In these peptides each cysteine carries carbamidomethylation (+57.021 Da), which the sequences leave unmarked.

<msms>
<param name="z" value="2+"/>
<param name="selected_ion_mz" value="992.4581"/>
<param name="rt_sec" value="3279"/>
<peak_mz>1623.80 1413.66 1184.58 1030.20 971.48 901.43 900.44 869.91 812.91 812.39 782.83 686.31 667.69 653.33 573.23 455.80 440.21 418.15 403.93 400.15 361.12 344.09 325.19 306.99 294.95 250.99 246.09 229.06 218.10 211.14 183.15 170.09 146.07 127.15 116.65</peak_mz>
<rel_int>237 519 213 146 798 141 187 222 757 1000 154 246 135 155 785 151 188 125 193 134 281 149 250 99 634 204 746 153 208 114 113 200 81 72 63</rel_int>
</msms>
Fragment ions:
573.23  y5
686.31  y6 +L
900.44  y8 +TL
971.48  y9 +A
1184.58  y11 +NV
1413.66  y13 +ND
1623.80  y15 +PL
812.39  y15++
869.91  y16++ +D
246.09  b2 +NM
361.12  b3 +D
418.15  y4-H2O
229.06  b2-NH3
344.09  b3-NH3
218.10  a2
183.15  PL-CO internal
211.14  PL internal
325.19  PLN internal
440.21  DPLN internal
Peptide: NMDPLNDNVATLLHQSSD
Estimated probability: 0.90
Chemical formula: C81H130N24O32S; Mass error: +0.6 ppm; Share of listed intensity explained: 66%; Protein's organism: Homo sapiens; Measured neutral mass: 1982.902 Da; Order not shown by the fragments: N1-M2, P4-L5, N6-D7, N8-V9, T11-L12, H14-D18

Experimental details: Organism(s): Homo sapiens. The peptide ions were fragmented by HCD.